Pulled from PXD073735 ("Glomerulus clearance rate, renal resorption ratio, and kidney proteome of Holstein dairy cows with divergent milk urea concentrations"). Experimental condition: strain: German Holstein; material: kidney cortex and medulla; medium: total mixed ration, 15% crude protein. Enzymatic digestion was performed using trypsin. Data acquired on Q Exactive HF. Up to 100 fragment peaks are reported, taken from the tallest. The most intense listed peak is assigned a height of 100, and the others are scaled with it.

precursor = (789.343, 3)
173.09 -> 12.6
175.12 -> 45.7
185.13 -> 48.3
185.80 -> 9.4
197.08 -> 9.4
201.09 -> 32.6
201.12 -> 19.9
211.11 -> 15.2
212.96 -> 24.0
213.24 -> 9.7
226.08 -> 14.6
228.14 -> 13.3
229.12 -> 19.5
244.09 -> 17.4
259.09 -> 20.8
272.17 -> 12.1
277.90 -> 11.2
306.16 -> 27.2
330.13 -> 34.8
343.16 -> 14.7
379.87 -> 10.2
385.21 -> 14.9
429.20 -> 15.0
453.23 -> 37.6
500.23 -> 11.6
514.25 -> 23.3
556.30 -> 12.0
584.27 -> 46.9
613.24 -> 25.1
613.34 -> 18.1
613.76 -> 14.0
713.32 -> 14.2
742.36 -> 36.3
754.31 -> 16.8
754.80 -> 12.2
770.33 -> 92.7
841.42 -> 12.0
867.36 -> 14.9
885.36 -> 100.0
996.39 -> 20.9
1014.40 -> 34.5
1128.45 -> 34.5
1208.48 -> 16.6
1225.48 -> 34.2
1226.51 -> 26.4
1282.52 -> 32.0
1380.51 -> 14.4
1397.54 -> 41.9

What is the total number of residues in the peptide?
The peptide is 21 residues long.

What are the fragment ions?
173.09: int. AE-CO | 175.12: y1+ | 185.13: b2+ | 201.09: int. AE | 201.12: int. EV-CO | 211.11: int. EV-H2O | 228.14: int. VQ | 229.12: int. EV | 244.09: int. QD | 259.09: int. EE | 306.16: y2+ | 330.13: int. AEE | 343.16: int. VQD | 385.21: b4+ | 429.20: int. AEEV | 453.23: y3+ | 514.25: b5+ | 584.27: y4+ | 713.32: y5+ | 742.36: b7+ | 754.31: y13-H2O++ | 754.80: y13-NH3++ | 770.33: y6+ | 841.42: b8+ | 867.36: y7-H2O+ | 885.36: y7+ | 996.39: y8-H2O+ | 1014.40: y8+ | 1128.45: y9+ | 1208.48: y10-NH3+ | 1225.48: y10+ | 1282.52: y11+ | 1380.51: y12-NH3+ | 1397.54: y12+

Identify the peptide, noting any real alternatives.
1. ALAEEVEVQDGPNEDGEMFMR | 0.99